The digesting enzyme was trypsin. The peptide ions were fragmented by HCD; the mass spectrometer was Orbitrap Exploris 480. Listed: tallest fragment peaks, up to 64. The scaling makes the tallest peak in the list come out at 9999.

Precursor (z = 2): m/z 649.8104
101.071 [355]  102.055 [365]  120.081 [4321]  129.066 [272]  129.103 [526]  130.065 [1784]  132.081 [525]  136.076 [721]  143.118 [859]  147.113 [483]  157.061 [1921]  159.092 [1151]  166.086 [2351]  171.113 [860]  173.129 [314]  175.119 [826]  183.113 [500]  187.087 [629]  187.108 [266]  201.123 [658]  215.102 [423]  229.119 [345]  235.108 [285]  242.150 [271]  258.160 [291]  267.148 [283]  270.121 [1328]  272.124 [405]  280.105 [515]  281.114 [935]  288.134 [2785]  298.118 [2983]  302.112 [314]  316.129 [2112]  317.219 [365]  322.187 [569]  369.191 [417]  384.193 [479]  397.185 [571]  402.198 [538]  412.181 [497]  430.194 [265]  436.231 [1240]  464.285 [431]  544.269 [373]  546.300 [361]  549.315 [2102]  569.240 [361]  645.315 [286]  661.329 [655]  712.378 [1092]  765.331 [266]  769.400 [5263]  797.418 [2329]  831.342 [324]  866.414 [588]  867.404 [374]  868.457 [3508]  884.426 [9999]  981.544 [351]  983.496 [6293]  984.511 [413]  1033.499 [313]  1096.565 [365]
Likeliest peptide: EWVDGYLNFR
Match probability: 99%
Mods: none
Precursor mass error: -2.2 ppm
Intensity explained: 61%
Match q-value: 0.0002
Order taken from the database: E1-W2
Identified fragments: 102.055 a1, 120.081 Imm-F, 136.076 Imm-Y, 159.092 Imm-W, 175.119 y1, 187.108 internal VD-CO, 215.102 internal VD, 272.124 internal VDG, 288.134 a2, 298.118 b2-H2O, 316.129 b2, 322.187 y2, 397.185 b3-H2O, 436.231 y3, 549.315 y4, 569.240 b5-H2O, 712.378 y5, 769.400 y6, 866.414 y7-H2O, 867.404 y7-NH3, 884.426 y7, 983.496 y8